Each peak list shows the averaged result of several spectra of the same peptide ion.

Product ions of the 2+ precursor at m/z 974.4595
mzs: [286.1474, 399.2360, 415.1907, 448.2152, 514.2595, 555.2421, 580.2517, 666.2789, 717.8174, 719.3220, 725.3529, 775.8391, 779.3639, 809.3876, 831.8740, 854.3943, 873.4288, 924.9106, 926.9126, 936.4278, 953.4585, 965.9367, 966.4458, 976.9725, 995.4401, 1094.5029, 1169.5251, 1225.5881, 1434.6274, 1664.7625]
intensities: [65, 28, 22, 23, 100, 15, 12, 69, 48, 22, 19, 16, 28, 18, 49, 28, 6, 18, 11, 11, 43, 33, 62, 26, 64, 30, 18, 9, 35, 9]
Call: VWLDPNEVSEISMAN[Deamidated]SR
Assignment confidence: 99%
Could also be: none in contention
Mods: deamidation on N15
Calculated monoisotopic mass: 1946.9044 Da
Bond coverage: 10 of 16
Taxon: Zea mays
Residues the ladder does not order: P5-N6, S9-E10, S12-M13, A14-R17
Fragment annotation: 286.1474 (b(2)), 399.2360 (b(3)), 415.1907 (int(WLD)), 448.2152 (y(4)), 514.2595 (b(4)), 666.2789 (y(6)), 717.8174 (y(13)++), 725.3529 (b(6)), 779.3639 (y(7)), 831.8740 (y(15)++), 854.3943 (b(7)), 924.9106 (y(16)++), 936.4278 (b(8)-NH3), 953.4585 (b(8)), 965.9367 (parent-NH3++), 966.4458 (parent-NH3++ M+1), 995.4401 (y(9)), 1094.5029 (y(10)), 1169.5251 (b(10)), 1434.6274 (y(13))

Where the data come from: The specimen is from Zea mays. Fragmentation type: CID.